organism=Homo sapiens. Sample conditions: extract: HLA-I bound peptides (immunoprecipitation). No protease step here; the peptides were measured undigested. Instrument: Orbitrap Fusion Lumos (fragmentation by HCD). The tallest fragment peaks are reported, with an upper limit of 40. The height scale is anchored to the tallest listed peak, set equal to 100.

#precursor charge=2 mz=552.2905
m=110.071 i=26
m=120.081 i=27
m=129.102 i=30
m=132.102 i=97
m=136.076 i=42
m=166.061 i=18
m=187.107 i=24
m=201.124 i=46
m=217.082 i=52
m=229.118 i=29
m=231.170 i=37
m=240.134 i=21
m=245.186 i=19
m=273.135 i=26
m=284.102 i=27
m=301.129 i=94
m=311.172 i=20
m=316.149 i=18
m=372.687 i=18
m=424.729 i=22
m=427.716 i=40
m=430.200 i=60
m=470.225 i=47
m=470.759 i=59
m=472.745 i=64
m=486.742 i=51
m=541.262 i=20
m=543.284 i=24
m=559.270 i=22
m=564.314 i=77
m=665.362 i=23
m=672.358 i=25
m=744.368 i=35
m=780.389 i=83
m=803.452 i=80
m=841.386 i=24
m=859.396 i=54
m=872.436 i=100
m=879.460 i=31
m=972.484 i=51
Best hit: YHSKIDDLI (near certain)
PTMs: none | Formula: C50H78N12O16 | Calculated monoisotopic mass: 1102.5659 Da | Mass error: +0.5 ppm | Matched intensity: 50%
Peak labels: {"y1": 132.102, "b2": 301.129, "y7": 803.452, "b7++": 430.200, "y8++": 470.759, "b7": 859.396, "b8": 972.484, "b8++": 486.742, "internal ID-CO": 201.124, "immonium Y": 136.076, "b6": 744.368, "internal ID": 229.118, "immonium H": 110.071, "a2": 273.135, "b7-H2O": 841.386, "p-H2O++": 543.284, "y2": 245.186, "b6++": 372.687}